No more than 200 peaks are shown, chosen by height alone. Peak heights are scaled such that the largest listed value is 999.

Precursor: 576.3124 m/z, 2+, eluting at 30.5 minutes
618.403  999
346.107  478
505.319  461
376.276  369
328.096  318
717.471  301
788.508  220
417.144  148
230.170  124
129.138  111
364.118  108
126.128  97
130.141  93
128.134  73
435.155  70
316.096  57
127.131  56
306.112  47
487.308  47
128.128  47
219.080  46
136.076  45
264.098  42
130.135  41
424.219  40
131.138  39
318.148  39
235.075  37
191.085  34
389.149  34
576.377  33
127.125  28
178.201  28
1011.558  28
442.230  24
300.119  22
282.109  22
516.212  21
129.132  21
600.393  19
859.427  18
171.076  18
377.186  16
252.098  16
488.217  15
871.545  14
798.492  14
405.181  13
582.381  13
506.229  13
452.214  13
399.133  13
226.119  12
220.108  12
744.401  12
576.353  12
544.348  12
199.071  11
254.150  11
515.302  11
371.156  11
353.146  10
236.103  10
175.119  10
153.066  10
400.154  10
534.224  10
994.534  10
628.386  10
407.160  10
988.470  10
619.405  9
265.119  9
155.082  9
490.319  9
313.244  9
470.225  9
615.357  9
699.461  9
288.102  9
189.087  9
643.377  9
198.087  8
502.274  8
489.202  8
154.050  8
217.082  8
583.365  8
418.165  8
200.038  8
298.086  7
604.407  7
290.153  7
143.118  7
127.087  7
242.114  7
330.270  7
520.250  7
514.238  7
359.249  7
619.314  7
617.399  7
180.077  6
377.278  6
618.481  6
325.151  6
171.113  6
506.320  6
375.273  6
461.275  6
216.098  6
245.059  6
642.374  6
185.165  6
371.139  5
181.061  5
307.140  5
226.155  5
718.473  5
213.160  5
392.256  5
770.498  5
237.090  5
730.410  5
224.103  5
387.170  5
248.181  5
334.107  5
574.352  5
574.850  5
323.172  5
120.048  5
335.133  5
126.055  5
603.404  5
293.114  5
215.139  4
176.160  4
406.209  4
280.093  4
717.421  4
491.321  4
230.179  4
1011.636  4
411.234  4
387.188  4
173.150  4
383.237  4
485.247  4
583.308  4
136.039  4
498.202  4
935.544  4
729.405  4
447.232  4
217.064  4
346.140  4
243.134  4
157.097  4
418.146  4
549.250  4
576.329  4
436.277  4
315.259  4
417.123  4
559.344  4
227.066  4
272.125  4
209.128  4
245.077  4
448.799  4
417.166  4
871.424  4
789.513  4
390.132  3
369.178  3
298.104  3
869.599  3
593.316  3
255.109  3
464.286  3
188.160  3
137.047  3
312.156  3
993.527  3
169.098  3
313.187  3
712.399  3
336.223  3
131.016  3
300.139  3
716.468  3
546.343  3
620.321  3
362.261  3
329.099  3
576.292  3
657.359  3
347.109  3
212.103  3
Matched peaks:
376.28 → y1 +K[+229.1629]
505.32 → y2 +E
618.40 → y3 +L
717.47 → y4 +V
788.51 → y5 +A
935.54 → y6 +M[+15.9949]
217.08 → b2 +ES
364.12 → b3 +M[+15.9949]
435.16 → b4 +A
534.22 → b5 +V
359.25 → y1-NH3
487.31 → y2-H2O
600.39 → y3-H2O
699.46 → y4-H2O
770.50 → y5-H2O
871.55 → y6-CH4SO
199.07 → b2-H2O
300.12 → b3-CH4SO
346.11 → b3-H2O
371.16 → b4-CH4SO
417.14 → b4-H2O
470.23 → b5-CH4SO
516.21 → b5-H2O
583.31 → b6-CH4SO
189.09 → a2
407.16 → a4
506.23 → a5
143.12 → internal AV-CO
171.11 → internal AV
185.17 → internal VL-CO
191.09 → internal M[+15.9949]A-CO
213.16 → internal VL
215.14 → internal LE-CO
217.06 → internal SM[+15.9949]-H2O
219.08 → internal M[+15.9949]A
235.08 → internal SM[+15.9949]
243.13 → internal LE
288.10 → internal SM[+15.9949]A-H2O
306.11 → internal SM[+15.9949]A
318.15 → internal M[+15.9949]AV
405.18 → internal SM[+15.9949]AV
230.17 → intact tag
126.13 → reporter ion
127.13 → reporter ion
127.13 → reporter ion
128.13 → reporter ion
128.13 → reporter ion
129.13 → reporter ion
129.14 → reporter ion
130.14 → reporter ion
130.14 → reporter ion
131.14 → reporter ion
347.11 → b3-H2O isotope
377.28 → y1 isotope
418.15 → b4-H2O isotope
506.32 → y2 isotope
619.41 → y3 isotope
718.47 → y4 isotope
789.51 → y5 isotope
What it could be:
- ESM[+15.9949]AVLEK[+229.1629] (almost certain)
Modifications: oxidation on M3 and a TMT 6/10/11-plex tag on K8
Molecular formula: C46[13C]4H87N10[15N]O17S
Theoretical neutral mass: 1150.6107 Da
Bond coverage: 6 of 7
Protein: Calcium-binding protein 39 (Cab39, Q06138)
Position in protein: 21-28
Measured neutral mass: 1150.610 Da
Residues the ladder does not order: E1-S2

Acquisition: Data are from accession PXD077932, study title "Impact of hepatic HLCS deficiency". The specimen is from Mus musculus. Proteins were proteolysed with trypsin. Note that the data were acquired on Orbitrap Fusion Lumos with HCD fragmentation.